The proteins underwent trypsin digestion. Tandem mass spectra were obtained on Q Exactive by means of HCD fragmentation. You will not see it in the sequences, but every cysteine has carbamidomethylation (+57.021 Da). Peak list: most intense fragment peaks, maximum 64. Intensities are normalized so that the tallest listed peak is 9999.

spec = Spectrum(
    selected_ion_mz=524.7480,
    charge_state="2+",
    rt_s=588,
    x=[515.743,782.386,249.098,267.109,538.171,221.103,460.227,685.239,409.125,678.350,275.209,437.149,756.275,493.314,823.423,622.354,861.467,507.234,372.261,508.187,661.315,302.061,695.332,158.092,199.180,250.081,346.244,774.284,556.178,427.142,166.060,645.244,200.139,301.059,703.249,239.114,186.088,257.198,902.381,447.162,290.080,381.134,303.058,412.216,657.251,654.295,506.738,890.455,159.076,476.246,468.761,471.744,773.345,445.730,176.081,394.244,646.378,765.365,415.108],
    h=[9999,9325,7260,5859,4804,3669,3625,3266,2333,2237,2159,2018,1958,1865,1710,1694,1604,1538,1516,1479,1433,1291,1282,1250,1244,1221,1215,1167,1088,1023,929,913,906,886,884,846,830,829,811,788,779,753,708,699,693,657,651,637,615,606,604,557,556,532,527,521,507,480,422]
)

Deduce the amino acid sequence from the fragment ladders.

The precursor's neutral mass is 1047.481 Da, given m/z 524.7480 and charge 2+.

y ladder (C-terminus first), start = water + proton (19.018):
y2 275.209: +256.191 = a gap consistent with K + K
y3 346.244: +71.035 = A
y4 493.314: +147.070 = F
y5 622.354: +129.040 = E
y6 782.386: +160.032 = C(+57.02)
From the final y ion to the full peptide (MH+): 266.10 = a gap that could be E + H

Beginning at a proton (1.007), read the b ions from the N-terminus:
b2 267.109: +266.102 = a gap that could be E + H
b3 427.142: +160.033 = C(+57.02)
b4 556.178: +129.036 = E
b5 703.249: +147.071 = F
b6 774.284: +71.035 = A
b7 902.381: +128.097 = K
Interval from the last b ion to the full peptide (MH+ less H2O): 128.10 = K

Putting the steps together: [266.102]CEFAKK. This is not a full sequence.

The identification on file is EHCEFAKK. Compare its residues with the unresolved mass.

266.102 = EH (calculated 266.102)
Total: 1047.481 Da calculated, 1047.481 Da from the precursor.

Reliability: very strong
Peak identities: internal AK = 200.139 | a2+ = 239.114 | b2-H2O+ = 249.098 | y2-H2O+ = 257.198 | b2+ = 267.109 | y2+ = 275.209 | internal CE = 290.080 | y3+ = 346.244 | b3-H2O+ = 409.125 | b3+ = 427.142 | internal CEF = 437.149 | y7++ = 460.227 | y4+ = 493.314 | internal CEFA = 508.187 | p-H2O++ = 515.743 | b4-H2O+ = 538.171 | b4+ = 556.178 | y5+ = 622.354 | b5-H2O+ = 685.239 | b5+ = 703.249 | b6-H2O+ = 756.275 | y6-NH3+ = 765.365 | b6+ = 774.284 | y6+ = 782.386 | b7+ = 902.381